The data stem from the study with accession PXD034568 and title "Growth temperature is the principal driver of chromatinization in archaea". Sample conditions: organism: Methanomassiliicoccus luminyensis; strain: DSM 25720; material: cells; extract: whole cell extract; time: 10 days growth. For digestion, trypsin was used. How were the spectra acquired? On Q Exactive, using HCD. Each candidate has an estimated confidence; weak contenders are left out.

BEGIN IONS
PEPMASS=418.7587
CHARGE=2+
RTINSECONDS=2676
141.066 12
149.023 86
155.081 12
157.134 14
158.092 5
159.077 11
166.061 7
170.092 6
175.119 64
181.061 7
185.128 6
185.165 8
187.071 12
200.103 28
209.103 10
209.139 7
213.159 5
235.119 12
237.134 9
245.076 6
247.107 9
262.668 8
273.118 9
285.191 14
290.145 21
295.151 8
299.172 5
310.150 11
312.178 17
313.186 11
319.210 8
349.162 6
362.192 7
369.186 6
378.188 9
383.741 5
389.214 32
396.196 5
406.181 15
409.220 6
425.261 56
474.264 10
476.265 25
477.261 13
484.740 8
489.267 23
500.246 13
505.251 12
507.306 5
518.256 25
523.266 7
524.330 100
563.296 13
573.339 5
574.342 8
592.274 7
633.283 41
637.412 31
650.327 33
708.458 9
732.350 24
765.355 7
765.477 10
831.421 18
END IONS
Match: AGAIVLHR
Confidence: almost certain
Other possibilities: none close
Mods: none | Error: +0.0 ppm | Backbone bonds with an ion: 6 of 7 | Order not fixed by the main ion series: G2-A3
Fragment ions: 158.092 [y1-NH3+], 175.119 [y1+], 200.103 [b3+], 262.668 [y4++], 285.191 [a4+], 295.151 [y2-NH3+], 312.178 [y2+], 313.186 [b4+], 319.210 [y5++], 425.261 [y3+], 507.306 [y4-NH3+], 524.330 [y4+], 637.412 [y5+], 765.477 [y7+]